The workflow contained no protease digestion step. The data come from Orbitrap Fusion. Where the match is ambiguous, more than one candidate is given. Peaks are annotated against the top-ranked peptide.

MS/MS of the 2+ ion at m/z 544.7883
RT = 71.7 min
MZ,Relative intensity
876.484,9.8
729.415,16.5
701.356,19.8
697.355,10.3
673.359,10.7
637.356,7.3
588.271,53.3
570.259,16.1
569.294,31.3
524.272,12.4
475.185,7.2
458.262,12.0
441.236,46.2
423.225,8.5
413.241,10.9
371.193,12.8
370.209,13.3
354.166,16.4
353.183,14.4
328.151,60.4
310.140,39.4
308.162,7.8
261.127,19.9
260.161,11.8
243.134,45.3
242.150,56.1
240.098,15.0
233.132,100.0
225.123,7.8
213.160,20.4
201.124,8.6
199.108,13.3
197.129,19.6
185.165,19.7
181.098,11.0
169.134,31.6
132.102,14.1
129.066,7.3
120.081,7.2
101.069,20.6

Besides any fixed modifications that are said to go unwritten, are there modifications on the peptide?
Yes. Modification list: oxidation on M1.

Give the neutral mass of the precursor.
Take the m/z, subtract 1.00728, multiply what remains by 2, and you get 1087.562 Da.

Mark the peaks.
y1 +L at 132.102; y2 +Q at 260.161; b2 +M(+15.99)I at 261.127; b5 +PTE at 588.271; b6 +L at 701.356; y2-H2O at 242.150; y2-NH3 at 243.134; y3-H2O at 370.209; y3-NH3 at 371.193; b2-CH4SO at 197.129; b5-CH4SO at 524.272; b5-H2O at 570.259; b6-CH4SO at 637.356; a2 at 233.132; a6 at 673.359; int. PTE-H2O at 310.140; int. PTE at 328.151; int. IPTE at 441.236; int. PTELQ at 569.294; int. PTELQQ at 697.355

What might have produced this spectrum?
1) M(+15.99)IPTELQQL	0.99

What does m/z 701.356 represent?
m/z 701.356: b6, the first 6 residues (MIPTEL), charge 1+.

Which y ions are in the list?
y1 and y2.

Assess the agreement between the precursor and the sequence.
We calculate m/z 544.7864, so the error is +3.4 ppm.